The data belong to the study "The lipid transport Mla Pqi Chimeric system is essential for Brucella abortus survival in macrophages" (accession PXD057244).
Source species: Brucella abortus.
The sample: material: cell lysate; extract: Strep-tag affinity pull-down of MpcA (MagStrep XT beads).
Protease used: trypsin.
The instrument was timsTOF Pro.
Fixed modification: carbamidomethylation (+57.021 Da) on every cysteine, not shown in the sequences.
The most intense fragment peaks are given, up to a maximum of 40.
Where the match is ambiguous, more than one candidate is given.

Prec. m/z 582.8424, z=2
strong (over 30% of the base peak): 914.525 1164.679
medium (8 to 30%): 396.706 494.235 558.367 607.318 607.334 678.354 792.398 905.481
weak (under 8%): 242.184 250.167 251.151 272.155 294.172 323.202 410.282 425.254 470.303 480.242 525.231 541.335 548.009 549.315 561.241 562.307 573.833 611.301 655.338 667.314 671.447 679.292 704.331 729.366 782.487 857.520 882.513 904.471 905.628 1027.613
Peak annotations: {"558.367": "y5", "671.447": "y6 +I", "914.525": "y8 +DQ", "1027.613": "y9 +I", "251.151": "b2 +HI", "494.235": "b4 +DQ", "607.318": "b5 +I", "678.354": "b6 +A", "792.398": "b7 +N", "396.706": "b7²⁺", "905.481": "b8 +L", "242.184": "y2-H2O", "470.303": "y4-NH3", "541.335": "y5-NH3", "573.833": "precursor-H2O²⁺", "1164.679": "precursor"}
Proposed peptide: HIDQIANLLK, probability 99%
Mods: none
Mass error: +3.4 ppm
Backbone bonds with an ion: 7 of 9
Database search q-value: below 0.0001
Protein: Thymidylate synthase (thyA, Q57CA9)
Residues: 108-117
Species: Brucella abortus
Precursor neutral mass: 1163.670 Da